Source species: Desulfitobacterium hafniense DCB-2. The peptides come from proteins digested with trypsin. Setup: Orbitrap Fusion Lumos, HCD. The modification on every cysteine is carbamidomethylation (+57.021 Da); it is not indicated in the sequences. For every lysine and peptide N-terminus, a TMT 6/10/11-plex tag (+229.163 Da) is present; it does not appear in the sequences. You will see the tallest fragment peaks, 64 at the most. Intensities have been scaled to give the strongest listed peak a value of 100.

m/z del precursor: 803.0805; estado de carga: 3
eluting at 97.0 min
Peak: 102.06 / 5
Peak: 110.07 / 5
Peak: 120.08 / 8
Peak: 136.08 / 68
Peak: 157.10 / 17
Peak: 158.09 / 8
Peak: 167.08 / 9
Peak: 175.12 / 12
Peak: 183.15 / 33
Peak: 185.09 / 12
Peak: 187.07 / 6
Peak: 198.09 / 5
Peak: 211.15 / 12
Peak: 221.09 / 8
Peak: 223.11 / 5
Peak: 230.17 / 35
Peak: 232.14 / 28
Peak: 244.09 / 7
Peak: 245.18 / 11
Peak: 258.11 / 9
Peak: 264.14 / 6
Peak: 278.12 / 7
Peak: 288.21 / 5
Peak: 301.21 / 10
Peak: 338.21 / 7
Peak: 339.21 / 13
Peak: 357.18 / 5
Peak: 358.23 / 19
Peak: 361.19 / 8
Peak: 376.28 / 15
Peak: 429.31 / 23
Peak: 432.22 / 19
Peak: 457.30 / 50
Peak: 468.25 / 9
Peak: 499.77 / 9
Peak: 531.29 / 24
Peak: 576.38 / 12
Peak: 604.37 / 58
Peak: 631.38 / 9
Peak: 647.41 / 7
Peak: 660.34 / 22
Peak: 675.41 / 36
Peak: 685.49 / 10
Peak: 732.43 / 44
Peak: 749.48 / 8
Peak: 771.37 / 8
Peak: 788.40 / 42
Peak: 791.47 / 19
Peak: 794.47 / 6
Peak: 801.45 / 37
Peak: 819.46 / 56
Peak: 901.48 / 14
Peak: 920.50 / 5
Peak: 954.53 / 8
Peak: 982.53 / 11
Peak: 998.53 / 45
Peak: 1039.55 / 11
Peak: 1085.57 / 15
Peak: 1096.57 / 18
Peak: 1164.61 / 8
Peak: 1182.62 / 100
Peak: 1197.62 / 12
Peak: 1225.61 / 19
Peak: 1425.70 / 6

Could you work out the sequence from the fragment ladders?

Charge 3+ and m/z 803.0805 put the neutral mass of the precursor at 2406.220 Da.

Reading the y ions from the C-terminus, with water plus a proton (19.018) as the start:
y1 175.12: +156.10 = R
y2 232.14: +57.02 = G
y3 361.19: +129.05 = E
y4 432.22: +71.03 = A
y5 531.29: +99.07 = V
y6 660.34: +129.05 = E
y7 788.40: +128.06 = Q
y8 901.48: +113.08 = L/I
y9 998.53: +97.05 = P
y10 1085.57: +87.04 = S
y11 1182.62: +97.05 = P
y? 1425.70: +243.08 = a gap consistent with D + Q, or E + N
Step from the last y ion to MH+: 981.53 = an open gap

b series | from N-terminus | start H+ (1.007):
b1 301.21: +300.20 = A with the terminal +229.16
b2 358.23: +57.02 = G
b3 457.30: +99.07 = V
b4 604.37: +147.07 = F
b5 675.41: +71.04 = A
b6 732.43: +57.02 = G
b7 819.46: +87.03 = S
b8 982.53: +163.07 = Y
b9 1039.55: +57.02 = G
b10 1096.57: +57.02 = G
b11 1225.61: +129.04 = E

The matched peptide reads AGVFAGSYGGEPSPIQEVAEGR and has a calculated mass of 2406.202 Da. Caveat: nothing in these steps tells L from I.

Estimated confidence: very strong
Identified fragments: 1182.62 is y11; 136.08 is Y immonium; 604.37 is b4; 819.46 is b7; 457.30 is b3; 998.53 is y9; 732.43 is b6; 788.40 is y7; 801.45 is b7-H2O; 675.41 is b5; 230.17 is whole tag; 183.15 is internal PI-CO; 232.14 is y2; 531.29 is y5; 429.31 is a3; 660.34 is y6; 1225.61 is b11; 358.23 is b2; 791.47 is a7; 432.22 is y4; 1096.57 is b10; 157.10 is internal GV; 1085.57 is y10; 901.48 is y8; 339.21 is internal PIQ; 175.12 is y1; 1197.62 is a11; 211.15 is internal PI; 576.38 is a4; 185.09 is internal PS; 982.53 is b8; 1039.55 is b9; 301.21 is b1; 468.25 is internal PIQE; 499.77 is y9++; 167.08 is internal PS-H2O; 258.11 is internal QE; 954.53 is a8; 158.09 is y1-NH3; 120.08 is F immonium; 1164.61 is y11-H2O; 361.19 is y3; 771.37 is y7-NH3; 221.09 is internal YG; 244.09 is internal GGE; 278.12 is internal YGG; 647.41 is a5; 187.07 is internal GE; 1425.70 is y14; 357.18 is internal QEV; 102.06 is E immonium